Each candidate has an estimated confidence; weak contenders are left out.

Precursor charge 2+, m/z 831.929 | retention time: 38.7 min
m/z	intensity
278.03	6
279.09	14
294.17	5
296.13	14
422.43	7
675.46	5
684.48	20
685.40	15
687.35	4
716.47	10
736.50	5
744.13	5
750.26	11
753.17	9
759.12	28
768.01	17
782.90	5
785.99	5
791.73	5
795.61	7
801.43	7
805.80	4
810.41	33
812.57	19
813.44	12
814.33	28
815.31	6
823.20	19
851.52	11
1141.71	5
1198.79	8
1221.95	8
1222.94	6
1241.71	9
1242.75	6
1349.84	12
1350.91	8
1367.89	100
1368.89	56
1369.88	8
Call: [Carbamidomethyl]-THPETLDKFDKFK (0.60) or TH[Carbamidomethyl]PETLDKFDKFK (0.25) or anything else (0.15)
Positional isomers that this scan does not fully resolve.
From protein: Myoglobin (Mb, P04247); Protein's organism: Mus musculus
Marked peaks, taking the likeliest candidate: y(2) = 294.17, b(2) = 296.13, y(3) = 422.43, y(11)-H2O++ = 675.46, y(5) = 684.48, b(6) = 736.50, y(12)-H2O++ = 744.13, y(12)++ = 753.17, b(12)++ = 759.12, y(6)-NH3 = 795.61, y(6) = 812.57, y(6) 13C = 813.44, parent-H2O++ = 823.20, b(7) = 851.52, y(9) = 1141.71, b(10) = 1241.71, b(10) 13C = 1242.75, y(11)-H2O = 1349.84, y(11)-H2O 13C = 1350.91, y(11) = 1367.89, y(11) 13C = 1368.89

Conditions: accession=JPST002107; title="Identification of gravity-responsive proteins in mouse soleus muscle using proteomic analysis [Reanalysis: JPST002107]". The sample was taken from Mus musculus. enzyme=trypsin. Which instrument and fragmentation? LTQ Orbitrap Elite and CID. MS2 resolution: low (0.5 m/z tolerance).